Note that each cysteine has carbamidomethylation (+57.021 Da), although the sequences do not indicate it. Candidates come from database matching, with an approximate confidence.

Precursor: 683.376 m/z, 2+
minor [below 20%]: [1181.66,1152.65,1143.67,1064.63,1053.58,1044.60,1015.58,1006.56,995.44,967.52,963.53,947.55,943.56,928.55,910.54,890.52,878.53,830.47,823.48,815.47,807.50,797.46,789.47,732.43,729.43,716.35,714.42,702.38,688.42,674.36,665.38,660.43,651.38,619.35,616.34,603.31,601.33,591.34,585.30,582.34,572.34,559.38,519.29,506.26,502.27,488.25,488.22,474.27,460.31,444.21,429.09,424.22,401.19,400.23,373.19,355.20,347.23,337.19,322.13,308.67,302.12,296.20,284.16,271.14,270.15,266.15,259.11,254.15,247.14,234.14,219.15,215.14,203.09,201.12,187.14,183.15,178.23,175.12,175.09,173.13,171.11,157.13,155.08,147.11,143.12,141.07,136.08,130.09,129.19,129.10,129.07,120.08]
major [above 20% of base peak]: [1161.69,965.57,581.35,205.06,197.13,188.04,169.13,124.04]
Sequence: GM(ox)PVSAFTVILSK
Match probability: 0.99
Other possibilities: nothing close
Monoisotopic mass: 1364.7374 Da
Explained intensity: 68%
Cleavages seen: 11 of 12
From protein: Collagen alpha-1(X) chain (COL10A1, Q03692)
Species: Homo sapiens
Neutral mass: 1364.737 Da
Identified fragments:
120.08,imm(F)
129.10,y1-H2O
130.09,y1-NH3
141.07,b2-CH4SO
147.11,y1
169.13,PV-CO internal
173.13,TV-CO internal
197.13,PV internal
201.12,TV internal
205.06,b2
234.14,y2
266.15,PVS-H2O internal
284.16,PVS internal
302.12,b3
337.19,b4-CH4SO
347.23,y3
355.20,PVSA internal
373.19,a4
401.19,b4
424.22,b5-CH4SO
460.31,y4
488.22,b5
502.27,PVSAF internal
559.38,y5
572.34,y11-H2O++
581.35,y11++
603.31,PVSAFT internal
651.38,precursor-CH4SO++
660.43,y6
807.50,y7
878.53,y8
947.55,y9-H2O
965.57,y9
1064.63,y10
1143.67,y11-H2O
1161.69,y11

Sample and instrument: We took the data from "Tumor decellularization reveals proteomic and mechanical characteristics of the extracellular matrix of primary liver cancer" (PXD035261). The sample analysed here came from Homo sapiens. Protease for the digest: trypsin. Mass spectrometer: Orbitrap Fusion Lumos. Fragmentation method: HCD.